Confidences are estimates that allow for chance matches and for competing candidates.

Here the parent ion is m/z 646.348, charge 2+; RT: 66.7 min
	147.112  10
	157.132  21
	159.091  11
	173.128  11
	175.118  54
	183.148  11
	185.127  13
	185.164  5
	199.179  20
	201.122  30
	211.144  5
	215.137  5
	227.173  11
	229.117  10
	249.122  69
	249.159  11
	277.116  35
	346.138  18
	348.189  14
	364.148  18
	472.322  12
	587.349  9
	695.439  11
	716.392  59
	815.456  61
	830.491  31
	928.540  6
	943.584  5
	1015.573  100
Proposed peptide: FESLVEDLIAR
Estimated confidence: 0.99
Mods: none; Elemental formula: C58H94N14O19; Calculated mass: 1290.6820 Da; Matched intensity: 82%; Stretches of unproven order: F1-E2, L8-A10
Labelled peaks: 175.118 y1; 472.322 y4; 587.349 y5; 716.392 y6; 815.456 y7; 928.540 y8; 1015.573 y9; 277.116 b2; 364.148 b3; 346.138 b3-H2O; 249.122 a2; 157.132 internal IA-CO; 173.128 internal SL-CO; 185.127 internal IA; 199.179 internal LI-CO; 201.122 internal SL; 227.173 internal LI; 229.117 internal VE

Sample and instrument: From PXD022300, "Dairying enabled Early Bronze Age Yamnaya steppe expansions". Calculus decalcified in EDTA; proteins digested with trypsin by filter-aided sample preparation or SP3; C18 StageTip cleanup; nanoLC-MS/MS on a C18 HSS T3 column, data-dependent HCD on a Q Exactive HF or a Q Exactive. The sample: organism: Homo sapiens; material: dental calculus (ancient). Proteolytic enzyme: trypsin. Spectra were acquired on Q Exactive HF.